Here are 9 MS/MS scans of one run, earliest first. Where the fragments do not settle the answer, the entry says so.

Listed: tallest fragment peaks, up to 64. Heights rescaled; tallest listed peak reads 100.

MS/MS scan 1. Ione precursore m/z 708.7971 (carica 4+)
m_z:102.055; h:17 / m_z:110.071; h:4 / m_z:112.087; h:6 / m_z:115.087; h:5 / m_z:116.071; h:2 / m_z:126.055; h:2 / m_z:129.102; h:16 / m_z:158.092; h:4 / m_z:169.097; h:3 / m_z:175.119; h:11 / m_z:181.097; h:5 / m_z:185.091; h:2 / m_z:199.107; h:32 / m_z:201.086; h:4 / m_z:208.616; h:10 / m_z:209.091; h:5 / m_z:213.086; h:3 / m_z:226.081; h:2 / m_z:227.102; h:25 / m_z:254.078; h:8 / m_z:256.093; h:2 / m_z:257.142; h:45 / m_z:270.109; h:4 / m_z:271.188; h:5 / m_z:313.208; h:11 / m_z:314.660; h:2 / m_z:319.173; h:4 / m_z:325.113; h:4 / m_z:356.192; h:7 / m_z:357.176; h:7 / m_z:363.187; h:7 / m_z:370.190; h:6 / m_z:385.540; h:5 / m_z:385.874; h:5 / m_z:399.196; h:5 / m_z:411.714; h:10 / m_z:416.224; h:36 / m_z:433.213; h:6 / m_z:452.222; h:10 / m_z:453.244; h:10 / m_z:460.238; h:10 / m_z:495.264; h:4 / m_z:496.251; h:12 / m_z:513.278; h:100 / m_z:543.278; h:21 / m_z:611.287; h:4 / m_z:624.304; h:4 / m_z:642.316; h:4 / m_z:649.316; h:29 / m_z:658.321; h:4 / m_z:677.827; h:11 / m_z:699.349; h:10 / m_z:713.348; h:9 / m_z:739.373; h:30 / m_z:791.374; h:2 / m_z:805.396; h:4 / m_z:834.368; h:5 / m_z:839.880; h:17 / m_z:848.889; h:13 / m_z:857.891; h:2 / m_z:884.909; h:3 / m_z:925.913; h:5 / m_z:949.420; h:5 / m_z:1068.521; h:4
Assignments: y1 = 175.119; y3 = 319.173; y4 = 416.224; y4^2 = 208.616; y5 = 513.278; y5^2 = 257.142; y6 = 642.316; y7 = 739.373; y7^2 = 370.190; b2 = 313.208; b5^2 = 314.660; b6^2 = 363.187; b7^2 = 411.714; b8^2 = 460.238; y1-17 = 158.092; y4-17 = 399.196; y5-18 = 495.264; y5-17 = 496.251; y6-18 = 624.304; b5-17 = 611.287; b7-17 = 805.396; b10-98^2 = 543.278; b12-98^2 = 649.316; b13-98^2 = 677.827; b14-98^2 = 713.348; PS internal = 185.091; EP-28 internal = 199.107; AE internal = 201.086; EP-18 internal = 209.091; PD internal = 213.086; EP internal = 227.102; PDG internal = 270.109; immonium E = 102.055; immonium R-17 = 112.087
Assignment: RREEGPPPPS[Phospho]PDGASS[Phospho]DAEPEPPSGR selected as M+1 (confidence 50%); alternatively RREEGPPPPS[Phospho]PDGAS[Phospho]SDAEPEPPSGR selected as M+1 (confidence 45%)

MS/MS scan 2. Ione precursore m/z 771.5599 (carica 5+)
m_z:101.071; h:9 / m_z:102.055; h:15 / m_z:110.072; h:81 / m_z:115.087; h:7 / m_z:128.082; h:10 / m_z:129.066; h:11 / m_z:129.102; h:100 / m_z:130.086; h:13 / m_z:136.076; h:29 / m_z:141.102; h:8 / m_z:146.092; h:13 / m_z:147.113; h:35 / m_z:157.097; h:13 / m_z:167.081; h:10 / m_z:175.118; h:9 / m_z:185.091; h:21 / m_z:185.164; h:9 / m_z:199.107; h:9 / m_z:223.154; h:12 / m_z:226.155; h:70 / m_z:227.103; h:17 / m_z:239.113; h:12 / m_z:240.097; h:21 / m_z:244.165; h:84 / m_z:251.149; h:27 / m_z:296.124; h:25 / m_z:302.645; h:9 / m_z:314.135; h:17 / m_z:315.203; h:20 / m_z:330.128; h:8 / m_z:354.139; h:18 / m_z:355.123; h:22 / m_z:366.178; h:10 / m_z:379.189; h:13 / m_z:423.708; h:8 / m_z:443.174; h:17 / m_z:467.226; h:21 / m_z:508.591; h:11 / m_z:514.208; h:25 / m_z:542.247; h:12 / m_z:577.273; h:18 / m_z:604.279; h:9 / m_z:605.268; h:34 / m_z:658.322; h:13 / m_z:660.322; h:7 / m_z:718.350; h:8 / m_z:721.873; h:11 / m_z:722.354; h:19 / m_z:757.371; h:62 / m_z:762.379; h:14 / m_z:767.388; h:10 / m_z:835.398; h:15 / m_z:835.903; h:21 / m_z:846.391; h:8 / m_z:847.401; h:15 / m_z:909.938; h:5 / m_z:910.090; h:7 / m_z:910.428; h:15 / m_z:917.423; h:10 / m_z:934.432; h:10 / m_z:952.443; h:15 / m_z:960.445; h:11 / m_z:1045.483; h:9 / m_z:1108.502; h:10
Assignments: y1 = 147.113; y2 = 244.165; y3 = 315.203; y6 = 660.322; y7 = 757.371; y7^2 = 379.189; y13^2 = 762.379; y13^3 = 508.591; y1-18 = 129.102; y1-17 = 130.086; y2-18 = 226.155; y16-98^2 = 909.938; b2-18 = 239.113; b2-17 = 240.097; b3-18 = 354.139; b3-17 = 355.123; b4-18 = 467.226; b5-18 = 604.279; b5-17 = 605.268; b5-18^2 = 302.645; b6-17 = 718.350; b7-17 = 847.401; b7-18^2 = 423.708; b8-17 = 934.432; b11-17^2 = 658.322; b12-17^2 = 722.354; b14-17^2 = 835.398; b16-17^2 = 960.445; a1 = 101.071; SP-28 internal = 157.097; SP-18 internal = 167.081; SP internal = 185.091; PE-28 internal = 199.107; LH-28 internal = 223.154; PE internal = 227.103; LH internal = 251.149; ESP-18 internal = 296.124; ESP internal = 314.135; EEA internal = 330.128; DLH internal = 366.178; PSEE internal = 443.174; PRC[Carbamidomethyl]Q internal = 542.247; immonium E = 102.055; immonium H = 110.072; immonium Y = 136.076; b14-17^2 M+1 = 835.903
Assignment: QQDLHLESPQRQPEYSPES[Phospho]PRC[Carbamidomethyl]QPKPSEEAPK selected as M+1 (confidence 50%); alternatively QQDLHLESPQRQPEYS[Phospho]PESPRC[Carbamidomethyl]QPKPSEEAPK selected as M+1 (confidence 5%)

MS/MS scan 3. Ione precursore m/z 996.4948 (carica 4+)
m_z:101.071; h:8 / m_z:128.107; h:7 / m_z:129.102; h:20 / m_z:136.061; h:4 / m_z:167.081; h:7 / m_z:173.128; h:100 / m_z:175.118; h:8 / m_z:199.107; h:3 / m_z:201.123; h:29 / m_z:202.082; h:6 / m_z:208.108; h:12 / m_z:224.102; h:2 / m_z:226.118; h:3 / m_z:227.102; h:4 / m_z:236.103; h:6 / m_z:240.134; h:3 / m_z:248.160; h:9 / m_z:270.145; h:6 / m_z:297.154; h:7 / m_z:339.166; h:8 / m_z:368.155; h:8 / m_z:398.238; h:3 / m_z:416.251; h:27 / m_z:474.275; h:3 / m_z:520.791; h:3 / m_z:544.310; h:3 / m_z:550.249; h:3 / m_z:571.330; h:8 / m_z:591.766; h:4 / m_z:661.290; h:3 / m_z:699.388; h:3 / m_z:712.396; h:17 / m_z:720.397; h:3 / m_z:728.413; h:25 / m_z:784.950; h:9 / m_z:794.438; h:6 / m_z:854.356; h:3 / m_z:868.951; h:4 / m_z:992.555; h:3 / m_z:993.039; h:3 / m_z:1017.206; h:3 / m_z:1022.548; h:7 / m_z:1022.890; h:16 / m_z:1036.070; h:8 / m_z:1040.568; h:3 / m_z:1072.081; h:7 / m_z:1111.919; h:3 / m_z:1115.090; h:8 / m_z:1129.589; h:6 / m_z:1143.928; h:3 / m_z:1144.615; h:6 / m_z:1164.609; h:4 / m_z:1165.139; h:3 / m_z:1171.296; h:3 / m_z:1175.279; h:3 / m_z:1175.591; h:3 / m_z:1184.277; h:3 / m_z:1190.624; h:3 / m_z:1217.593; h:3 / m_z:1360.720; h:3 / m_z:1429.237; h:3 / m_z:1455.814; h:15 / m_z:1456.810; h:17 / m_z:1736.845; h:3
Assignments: y2 = 248.160; y4 = 416.251; y6 = 544.310; y8 = 712.396; y14 = 1455.814; y14^2 = 728.413; y15^2 = 784.950; y19^2 = 992.555; y20^2 = 1036.070; y22^2 = 1115.090; y31^3 = 1022.548; y33^3 = 1111.919; b2 = 201.123; y1-18 = 129.102; y4-18 = 398.238; b3-18 = 270.145; a2 = 173.128; PT internal = 199.107; SN internal = 202.082; PAG internal = 226.118; APA internal = 240.134; PAGA internal = 297.154; immonium Q = 101.071; y31^3 M+1 = 1022.890; y14 M+1 = 1456.810
Assignment: TVSS[Phospho]PPTS[Phospho]PRPGSAATVSASTSNIIPPRHQKPAGAPATK selected as M+1 (confidence 20%); alternatively TVS[Phospho]SPPTS[Phospho]PRPGSAATVSASTSNIIPPRHQKPAGAPATK selected as M+1 (confidence 15%); alternatively TVS[Phospho]S[Phospho]PPTSPRPGSAATVSASTSNIIPPRHQKPAGAPATK selected as M+1 (confidence 15%); alternatively TVSSPPTS[Phospho]PRPGS[Phospho]AATVSASTSNIIPPRHQKPAGAPATK selected as M+1 (confidence 5%)

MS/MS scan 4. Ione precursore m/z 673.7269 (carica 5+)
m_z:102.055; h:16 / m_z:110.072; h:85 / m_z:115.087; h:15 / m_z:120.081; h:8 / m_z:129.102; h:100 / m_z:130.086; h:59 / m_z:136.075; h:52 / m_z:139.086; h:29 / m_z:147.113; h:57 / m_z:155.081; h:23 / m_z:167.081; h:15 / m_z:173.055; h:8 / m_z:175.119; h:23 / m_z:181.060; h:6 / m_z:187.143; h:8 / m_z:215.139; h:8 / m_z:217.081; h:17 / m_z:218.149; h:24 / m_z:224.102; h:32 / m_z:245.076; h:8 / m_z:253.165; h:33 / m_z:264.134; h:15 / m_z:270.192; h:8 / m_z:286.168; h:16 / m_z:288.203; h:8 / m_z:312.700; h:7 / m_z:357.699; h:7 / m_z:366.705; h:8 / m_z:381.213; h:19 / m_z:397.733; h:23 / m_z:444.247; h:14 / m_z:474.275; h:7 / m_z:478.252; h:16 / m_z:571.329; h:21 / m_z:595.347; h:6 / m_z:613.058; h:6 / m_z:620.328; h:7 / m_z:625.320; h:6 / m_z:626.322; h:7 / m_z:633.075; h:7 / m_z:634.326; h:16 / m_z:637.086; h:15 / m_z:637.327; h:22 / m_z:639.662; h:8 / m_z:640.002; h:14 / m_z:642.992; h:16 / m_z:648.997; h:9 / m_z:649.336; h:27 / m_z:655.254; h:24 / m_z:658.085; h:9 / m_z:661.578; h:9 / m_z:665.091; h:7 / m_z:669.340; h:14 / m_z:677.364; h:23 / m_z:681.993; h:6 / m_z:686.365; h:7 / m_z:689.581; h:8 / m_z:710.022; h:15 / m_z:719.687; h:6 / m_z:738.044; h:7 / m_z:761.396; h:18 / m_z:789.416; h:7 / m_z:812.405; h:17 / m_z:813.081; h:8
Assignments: none made
Assignment: no confident match

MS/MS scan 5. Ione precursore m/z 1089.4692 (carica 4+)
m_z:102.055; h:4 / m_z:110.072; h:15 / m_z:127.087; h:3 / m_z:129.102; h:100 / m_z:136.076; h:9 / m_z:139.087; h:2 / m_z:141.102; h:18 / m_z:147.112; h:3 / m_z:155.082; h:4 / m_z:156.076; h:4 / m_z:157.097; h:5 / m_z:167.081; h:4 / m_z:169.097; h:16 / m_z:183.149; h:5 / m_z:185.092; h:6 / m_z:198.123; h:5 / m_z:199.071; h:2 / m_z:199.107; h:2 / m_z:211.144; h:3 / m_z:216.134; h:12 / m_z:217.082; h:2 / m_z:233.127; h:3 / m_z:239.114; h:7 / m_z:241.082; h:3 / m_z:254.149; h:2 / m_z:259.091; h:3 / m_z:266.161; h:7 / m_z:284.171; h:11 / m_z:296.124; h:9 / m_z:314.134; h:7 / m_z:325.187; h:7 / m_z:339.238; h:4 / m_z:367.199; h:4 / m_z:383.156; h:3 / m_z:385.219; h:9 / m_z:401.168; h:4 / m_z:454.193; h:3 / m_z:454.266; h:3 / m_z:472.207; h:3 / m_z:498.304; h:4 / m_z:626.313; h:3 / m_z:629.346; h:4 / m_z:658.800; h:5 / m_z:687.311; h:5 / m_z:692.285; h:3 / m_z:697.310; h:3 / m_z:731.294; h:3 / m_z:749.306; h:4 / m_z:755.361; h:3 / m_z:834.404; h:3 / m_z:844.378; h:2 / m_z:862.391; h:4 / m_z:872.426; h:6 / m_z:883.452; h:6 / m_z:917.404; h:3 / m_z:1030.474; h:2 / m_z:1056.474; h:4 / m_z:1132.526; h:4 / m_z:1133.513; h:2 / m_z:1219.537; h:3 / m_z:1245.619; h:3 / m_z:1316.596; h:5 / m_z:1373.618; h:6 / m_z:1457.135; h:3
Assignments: y1 = 147.112; y2 = 284.171; y3 = 385.219; y4 = 498.304; y5 = 629.346; y7 = 872.426; b2 = 216.134; b3^2 = 157.097; b12 = 1132.526; b13 = 1245.619; y1-18 = 129.102; y2-18 = 266.161; y9-98 = 1056.474; y10-98 = 1219.537; y11-98 = 1316.596; y11-98^2 = 658.800; y12-98 = 1373.618; y12-98^2 = 687.311; b2-18 = 198.123; b2-17 = 199.107; b4-17 = 367.199; PSE-18 internal = 296.124; PSE internal = 314.134; PLK internal = 339.238; PSES internal = 401.168; PLKD internal = 454.266; PSESA internal = 472.207; PLKDGD internal = 626.313; immonium E = 102.055; immonium H = 110.072; immonium Y = 136.076
Assignment: SKPAPSESAGYGIPLKDGDEKT[Phospho]DEEAEGPYS[Phospho]DNEMLTHK selected as M+2 (confidence 80%)

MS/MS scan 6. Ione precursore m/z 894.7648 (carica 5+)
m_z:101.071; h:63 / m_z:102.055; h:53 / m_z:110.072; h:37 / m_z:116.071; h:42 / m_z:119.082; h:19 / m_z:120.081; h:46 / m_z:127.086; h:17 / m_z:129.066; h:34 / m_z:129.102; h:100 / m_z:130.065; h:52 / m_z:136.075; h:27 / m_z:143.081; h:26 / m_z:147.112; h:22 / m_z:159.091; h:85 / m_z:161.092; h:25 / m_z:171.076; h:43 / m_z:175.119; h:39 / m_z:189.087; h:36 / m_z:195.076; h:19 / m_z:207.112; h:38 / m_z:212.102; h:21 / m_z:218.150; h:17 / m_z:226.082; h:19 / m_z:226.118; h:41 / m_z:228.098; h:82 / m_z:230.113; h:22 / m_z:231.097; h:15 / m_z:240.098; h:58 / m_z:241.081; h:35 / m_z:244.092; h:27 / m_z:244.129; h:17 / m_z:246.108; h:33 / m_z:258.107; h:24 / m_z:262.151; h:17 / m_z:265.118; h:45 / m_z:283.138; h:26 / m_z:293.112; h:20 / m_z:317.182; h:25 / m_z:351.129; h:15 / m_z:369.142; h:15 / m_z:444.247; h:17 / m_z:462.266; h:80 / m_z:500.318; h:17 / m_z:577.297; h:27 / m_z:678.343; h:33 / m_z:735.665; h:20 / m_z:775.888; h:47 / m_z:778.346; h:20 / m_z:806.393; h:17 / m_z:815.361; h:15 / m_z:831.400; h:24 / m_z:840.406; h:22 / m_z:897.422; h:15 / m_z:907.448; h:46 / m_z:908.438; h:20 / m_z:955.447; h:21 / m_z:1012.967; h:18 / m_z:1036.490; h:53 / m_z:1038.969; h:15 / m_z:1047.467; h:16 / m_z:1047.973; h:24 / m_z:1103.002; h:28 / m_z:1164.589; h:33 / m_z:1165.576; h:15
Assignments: y1 = 175.119; y2 = 262.151; y4 = 462.266; y5 = 577.297; y6 = 678.343; y7 = 806.393; y8 = 907.448; y9 = 1036.490; y10 = 1164.589; y14^2 = 775.888; y15^2 = 840.406; y17^2 = 955.447; y18^2 = 1012.967; b2 = 189.087; b3 = 246.108; y15-18^2 = 831.400; y19-98^2 = 1047.467; b2-18 = 171.076; b3-18 = 228.098; a2 = 161.092; TQ-18 internal = 212.102; GVS-18 internal = 226.118; TQ internal = 230.113; TE internal = 231.097; EQ-18 internal = 240.098; QD internal = 244.092; GVS internal = 244.129; EQ internal = 258.107; immonium Q = 101.071; immonium E = 102.055; immonium F = 120.081; immonium W = 159.091; y19-98^2 M+1 = 1047.973
Assignment: STGVSFWTQDS[Phospho]DENEQEQQS[Phospho]DTEEGSNKKETQTDSISR selected as M+2 (confidence 20%); alternatively STGVSFWT[Phospho]QDSDENEQEQQS[Phospho]DTEEGSNKKETQTDSISR selected as M+2 (confidence 20%); alternatively STGVS[Phospho]FWTQDSDENEQEQQS[Phospho]DTEEGSNKKETQTDSISR selected as M+2 (confidence 15%); alternatively STGVSFWT[Phospho]QDS[Phospho]DENEQEQQSDTEEGSNKKETQTDSISR selected as M+2 (confidence 10%)

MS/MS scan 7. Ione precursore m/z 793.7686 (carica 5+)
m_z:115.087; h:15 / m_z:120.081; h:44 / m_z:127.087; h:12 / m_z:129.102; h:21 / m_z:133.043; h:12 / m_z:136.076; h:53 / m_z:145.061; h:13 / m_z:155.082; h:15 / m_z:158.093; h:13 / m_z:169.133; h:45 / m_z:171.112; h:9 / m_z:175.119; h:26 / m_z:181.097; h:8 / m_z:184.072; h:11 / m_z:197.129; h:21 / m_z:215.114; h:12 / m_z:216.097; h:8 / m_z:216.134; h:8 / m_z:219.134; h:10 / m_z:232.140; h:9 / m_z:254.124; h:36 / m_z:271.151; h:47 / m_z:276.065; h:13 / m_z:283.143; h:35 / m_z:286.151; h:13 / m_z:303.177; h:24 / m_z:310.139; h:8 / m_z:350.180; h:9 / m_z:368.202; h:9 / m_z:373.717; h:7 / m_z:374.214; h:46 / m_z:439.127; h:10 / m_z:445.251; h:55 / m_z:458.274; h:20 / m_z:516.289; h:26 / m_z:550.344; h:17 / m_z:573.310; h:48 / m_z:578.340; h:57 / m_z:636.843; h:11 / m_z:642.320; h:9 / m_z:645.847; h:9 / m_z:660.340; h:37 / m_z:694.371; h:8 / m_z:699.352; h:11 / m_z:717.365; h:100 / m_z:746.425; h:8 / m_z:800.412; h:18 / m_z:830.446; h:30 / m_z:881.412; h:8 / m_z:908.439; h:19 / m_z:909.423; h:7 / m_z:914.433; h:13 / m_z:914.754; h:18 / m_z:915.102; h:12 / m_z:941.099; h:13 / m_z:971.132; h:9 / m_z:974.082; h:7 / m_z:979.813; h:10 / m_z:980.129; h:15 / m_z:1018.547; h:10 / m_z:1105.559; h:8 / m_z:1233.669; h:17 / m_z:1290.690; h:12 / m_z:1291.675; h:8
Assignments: y1 = 175.119; y2 = 232.140; y3 = 303.177; y4 = 374.214; y5 = 445.251; y6 = 516.289; y7 = 573.310; y8 = 660.340; y9 = 717.365; y10 = 830.446; b2 = 271.151; b3 = 368.202; b5 = 578.340; b7 = 746.425; b7^2 = 373.717; b10 = 1018.547; b11 = 1105.559; b12 = 1233.669; b13 = 1290.690; b13^2 = 645.847; b14^2 = 694.371; b16^2 = 800.412; y1-17 = 158.093; y2-17 = 215.114; y3-17 = 286.151; y9-18 = 699.352; y9-18^2 = 350.180; b2-17 = 254.124; b13-18^2 = 636.843; a5 = 550.344; GP-28 internal = 127.087; GS internal = 145.061; GP internal = 155.082; PV-28 internal = 169.133; LG internal = 171.112; PV internal = 197.129; TN internal = 216.097; SK internal = 216.134; PPD internal = 310.139; immonium F = 120.081
Assignment: NRPPLPAGTNSKGPPDFSS[Phospho]DEEREPT[Phospho]PVLGSGAAAAGR selected as M+2 (confidence 50%); alternatively NRPPLPAGTNSKGPPDFS[Phospho]SDEEREPT[Phospho]PVLGSGAAAAGR selected as M+2 (confidence 35%); alternatively NRPPLPAGTNSKGPPDFS[Phospho]S[Phospho]DEEREPTPVLGSGAAAAGR selected as M+2 (confidence 15%)

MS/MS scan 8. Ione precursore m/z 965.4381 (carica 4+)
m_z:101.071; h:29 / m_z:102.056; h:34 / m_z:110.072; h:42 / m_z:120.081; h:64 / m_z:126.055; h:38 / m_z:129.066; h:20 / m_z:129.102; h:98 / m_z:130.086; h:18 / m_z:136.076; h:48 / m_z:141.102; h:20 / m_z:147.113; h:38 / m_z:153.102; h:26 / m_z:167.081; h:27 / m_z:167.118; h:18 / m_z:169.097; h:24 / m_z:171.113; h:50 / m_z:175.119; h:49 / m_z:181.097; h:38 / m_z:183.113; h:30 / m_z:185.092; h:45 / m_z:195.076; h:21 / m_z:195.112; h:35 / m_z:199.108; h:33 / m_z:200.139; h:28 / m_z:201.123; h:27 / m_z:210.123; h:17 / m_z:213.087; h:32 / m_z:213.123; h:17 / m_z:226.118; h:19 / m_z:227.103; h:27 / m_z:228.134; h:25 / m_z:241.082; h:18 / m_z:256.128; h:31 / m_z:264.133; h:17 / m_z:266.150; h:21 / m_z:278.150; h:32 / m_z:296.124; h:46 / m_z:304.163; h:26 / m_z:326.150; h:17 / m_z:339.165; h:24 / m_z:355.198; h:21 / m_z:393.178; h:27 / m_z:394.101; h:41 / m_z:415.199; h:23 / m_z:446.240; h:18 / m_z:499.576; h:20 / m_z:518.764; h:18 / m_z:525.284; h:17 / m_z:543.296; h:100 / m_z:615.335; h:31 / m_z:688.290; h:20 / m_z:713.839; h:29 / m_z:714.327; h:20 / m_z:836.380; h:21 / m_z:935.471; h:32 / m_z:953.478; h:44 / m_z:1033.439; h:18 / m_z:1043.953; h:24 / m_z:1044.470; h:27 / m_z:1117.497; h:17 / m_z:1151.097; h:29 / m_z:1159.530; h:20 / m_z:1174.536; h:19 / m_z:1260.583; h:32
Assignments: y1 = 147.113; y2 = 278.150; y4 = 446.240; y5 = 543.296; y9 = 953.478; b2 = 199.108; b12 = 1260.583; y1-18 = 129.102; y1-17 = 130.086; y9-18 = 935.471; y10-98^2 = 518.764; b2-18 = 181.097; b14-98^2 = 713.839; a2 = 171.113; PPA internal = 266.150; PDT[Phospho] internal = 394.101; immonium E = 102.056
Assignment: TPPEPRPSPEGDPS[Phospho]PPPPPMSALVPDT[Phospho]PPDTPPAMK selected as M+2 (confidence 35%); alternatively TPPEPRPSPEGDPS[Phospho]PPPPPMSALVPDTPPDT[Phospho]PPAMK selected as M+2 (confidence 25%); alternatively TPPEPRPSPEGDPS[Phospho]PPPPPMS[Phospho]ALVPDTPPDTPPAMK selected as M+2 (confidence 5%)

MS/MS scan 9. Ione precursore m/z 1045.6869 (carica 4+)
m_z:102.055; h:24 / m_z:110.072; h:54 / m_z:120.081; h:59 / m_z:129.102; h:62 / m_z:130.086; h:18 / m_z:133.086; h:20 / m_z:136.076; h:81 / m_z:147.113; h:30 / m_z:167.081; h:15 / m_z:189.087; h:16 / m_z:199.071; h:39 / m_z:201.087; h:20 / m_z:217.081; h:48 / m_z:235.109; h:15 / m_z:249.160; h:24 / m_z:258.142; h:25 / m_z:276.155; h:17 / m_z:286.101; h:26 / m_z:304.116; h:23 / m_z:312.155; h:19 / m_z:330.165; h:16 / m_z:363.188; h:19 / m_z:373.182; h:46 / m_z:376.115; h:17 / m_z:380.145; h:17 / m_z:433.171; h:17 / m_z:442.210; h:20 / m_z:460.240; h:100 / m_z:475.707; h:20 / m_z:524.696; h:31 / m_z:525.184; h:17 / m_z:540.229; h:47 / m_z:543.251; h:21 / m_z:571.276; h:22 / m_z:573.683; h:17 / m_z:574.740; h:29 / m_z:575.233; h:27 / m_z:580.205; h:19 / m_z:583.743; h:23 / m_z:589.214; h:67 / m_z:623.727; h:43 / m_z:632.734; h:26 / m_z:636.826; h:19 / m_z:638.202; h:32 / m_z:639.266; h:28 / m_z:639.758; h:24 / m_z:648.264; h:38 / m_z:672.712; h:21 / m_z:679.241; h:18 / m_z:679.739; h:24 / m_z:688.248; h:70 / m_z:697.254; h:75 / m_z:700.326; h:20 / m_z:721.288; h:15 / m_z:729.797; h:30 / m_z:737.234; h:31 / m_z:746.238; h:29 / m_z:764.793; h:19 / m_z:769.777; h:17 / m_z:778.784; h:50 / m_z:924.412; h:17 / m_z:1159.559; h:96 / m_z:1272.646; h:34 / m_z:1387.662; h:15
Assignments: y1 = 147.113; y2 = 276.155; y3 = 363.188; y4 = 460.240; y10 = 1159.559; y11 = 1272.646; y11^2 = 636.826; y12 = 1387.662; y16^2 = 924.412; b3 = 373.182; b9^2 = 573.683; b10^2 = 638.202; b12^2 = 746.238; y1-18 = 129.102; y1-17 = 130.086; y2-18 = 258.142; y5-18 = 571.276; b4-98 = 442.210; b5-98 = 543.251; b9-98^2 = 524.696; b10-98^2 = 589.214; b11-98^2 = 632.734; b11-18^2 = 672.712; b12-98^2 = 697.254; b12-18^2 = 737.234; b13-98^2 = 778.784; TD-28 internal = 189.087; TD-18 internal = 199.071; AE internal = 201.087; TD internal = 217.081; FS internal = 235.109; SSE-18 internal = 286.101; SSE internal = 304.116; SEI-18 internal = 312.155; SEI internal = 330.165; MED internal = 376.115; SEY internal = 380.145; PSRTEE internal = 700.326; immonium E = 102.055; immonium H = 110.072; immonium F = 120.081; immonium Y = 136.076
Assignment: RTDS[Phospho]THS[Phospho]SNESEYIFSSEIAEMEDIPSRTEEPSEK selected as M+2 (confidence 35%); alternatively RTDS[Phospho]THSS[Phospho]NESEYIFSSEIAEMEDIPSRTEEPSEK selected as M+2 (confidence 25%); alternatively RTDST[Phospho]HS[Phospho]SNESEYIFSSEIAEMEDIPSRTEEPSEK selected as M+2 (confidence 10%); alternatively RTDST[Phospho]HSS[Phospho]NESEYIFSSEIAEMEDIPSRTEEPSEK selected as M+2 (confidence 5%)

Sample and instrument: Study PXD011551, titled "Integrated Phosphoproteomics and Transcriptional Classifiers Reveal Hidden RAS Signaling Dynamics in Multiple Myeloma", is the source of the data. Sample from Homo sapiens. Sample details: health: multiple myeloma; strain: MM.1S; extract: phosphopeptide enrichment (Fe3+-IMAC). The proteins were cleaved with trypsin. Data were collected with HCD fragmentation on Q Exactive Plus.